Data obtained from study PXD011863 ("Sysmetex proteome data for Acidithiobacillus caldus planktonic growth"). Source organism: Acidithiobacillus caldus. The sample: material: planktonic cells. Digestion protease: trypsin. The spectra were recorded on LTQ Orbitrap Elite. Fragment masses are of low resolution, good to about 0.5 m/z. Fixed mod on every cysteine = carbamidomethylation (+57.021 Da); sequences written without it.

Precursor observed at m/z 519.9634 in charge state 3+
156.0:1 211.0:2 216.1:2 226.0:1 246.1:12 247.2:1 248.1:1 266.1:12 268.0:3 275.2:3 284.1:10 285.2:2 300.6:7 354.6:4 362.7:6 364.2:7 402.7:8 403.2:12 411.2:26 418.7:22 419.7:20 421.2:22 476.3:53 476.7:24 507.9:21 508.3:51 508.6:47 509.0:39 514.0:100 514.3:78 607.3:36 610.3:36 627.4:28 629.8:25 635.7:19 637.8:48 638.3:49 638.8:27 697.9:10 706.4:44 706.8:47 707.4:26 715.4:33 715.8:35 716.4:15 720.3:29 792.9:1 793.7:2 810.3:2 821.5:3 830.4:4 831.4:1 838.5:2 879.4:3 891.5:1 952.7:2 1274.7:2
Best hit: KRIPTNQLWHHK
Est. probability: 0.99
Alternative assignments: none found
Mods: none | Chemical formula: C71H112N24O16 | Calculated monoisotopic mass: 1556.8688 Da | Error: -0.3 ppm | Share of listed intensity explained: 40% | Cleavages seen: 6 of 11 | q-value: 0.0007
Peak labels: 284.1: y2, 421.2: y3, 211.0: y3^2, 607.3: y4, 720.3: y5, 715.8: y11^2, 838.5: b7, 476.3: b8^2, 1274.7: b10, 638.3: b10^2, 706.8: b11^2, 266.1: y2-H2O, 403.2: y3-H2O, 268.0: b2-NH3, 821.5: b7-NH3, 411.2: b7-NH3^2 or b7-H2O^2, 697.9: b11-NH3^2 or b11-H2O^2, 514.0: precursor-H2O^3